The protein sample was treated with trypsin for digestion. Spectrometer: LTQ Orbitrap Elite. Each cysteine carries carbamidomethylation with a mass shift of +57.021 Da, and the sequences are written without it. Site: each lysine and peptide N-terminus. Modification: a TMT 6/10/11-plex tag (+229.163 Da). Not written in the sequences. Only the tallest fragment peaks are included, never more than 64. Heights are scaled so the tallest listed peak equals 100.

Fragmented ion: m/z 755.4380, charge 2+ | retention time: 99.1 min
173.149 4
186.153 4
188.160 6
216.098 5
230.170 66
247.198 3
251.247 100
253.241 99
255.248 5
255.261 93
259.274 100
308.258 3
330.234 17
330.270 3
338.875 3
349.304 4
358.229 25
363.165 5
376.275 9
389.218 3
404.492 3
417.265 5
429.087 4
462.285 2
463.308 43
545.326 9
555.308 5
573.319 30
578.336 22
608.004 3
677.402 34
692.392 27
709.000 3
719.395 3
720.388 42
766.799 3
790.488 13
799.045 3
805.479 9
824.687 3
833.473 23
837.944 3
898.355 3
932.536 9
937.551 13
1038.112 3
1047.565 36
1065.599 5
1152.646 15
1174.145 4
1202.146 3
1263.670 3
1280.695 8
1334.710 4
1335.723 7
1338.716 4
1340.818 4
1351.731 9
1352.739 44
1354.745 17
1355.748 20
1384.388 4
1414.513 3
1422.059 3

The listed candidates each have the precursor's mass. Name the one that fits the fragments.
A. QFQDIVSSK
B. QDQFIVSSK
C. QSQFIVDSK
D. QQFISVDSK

Candidate C: QSQFIVDSK. The matched b and y ions number 5 for A, 5 for B, 13 for C and 9 for D.

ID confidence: 0.99
Peaks accounted for: 230.170 [cleaved tag], 330.234 [a_1], 358.229 [b_1], 363.165 [internal-SQF], 376.275 [y_1], 389.218 [internal-QFI], 417.265 [a_2], 463.308 [y_2], 545.326 [a_3], 555.308 [b_3-18], 573.319 [b_3], 578.336 [y_3], 677.402 [y_4], 692.392 [a_4], 720.388 [b_4], 790.488 [y_5], 805.479 [a_5], 833.473 [b_5], 932.536 [b_6], 937.551 [y_6], 1047.565 [b_7], 1152.646 [y_8]